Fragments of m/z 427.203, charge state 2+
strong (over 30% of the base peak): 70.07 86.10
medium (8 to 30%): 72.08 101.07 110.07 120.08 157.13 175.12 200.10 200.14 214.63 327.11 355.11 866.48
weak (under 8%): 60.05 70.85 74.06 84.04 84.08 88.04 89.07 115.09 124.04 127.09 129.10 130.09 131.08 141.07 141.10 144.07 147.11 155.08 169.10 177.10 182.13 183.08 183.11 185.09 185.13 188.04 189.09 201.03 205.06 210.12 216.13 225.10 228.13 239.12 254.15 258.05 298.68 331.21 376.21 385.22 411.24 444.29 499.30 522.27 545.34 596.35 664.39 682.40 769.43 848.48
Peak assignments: 175.12 is y1, 331.21 is y3, 214.63 is y4++, 499.30 is y5, 596.35 is y6, 298.68 is y6++, 201.03 is b2, 258.05 is b3, 355.11 is b4, 411.24 is y4-NH3, 327.11 is a4, 254.15 is int. PGV, 70.07 is imm(P), 72.08 is imm(V)
Proposed sequence: C[+39.9949]GGPAPGVR
Conf.: likely

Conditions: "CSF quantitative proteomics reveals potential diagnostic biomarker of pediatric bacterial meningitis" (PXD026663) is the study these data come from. Source organism: Homo sapiens. CSF 50 ul, RapigestSF denaturation, DTT reduction, IAM alkylation, overnight trypsin digestion, desalting; nanoLC (EASY-nLC 1000) Q Exactive Plus, 120 min gradient, DDA HCD. Conditions of this sample: material: cerebrospinal fluid. Enzyme used for proteolysis: trypsin. Fragment peaks have been charge-reduced to 1+ wherever their charge could be determined.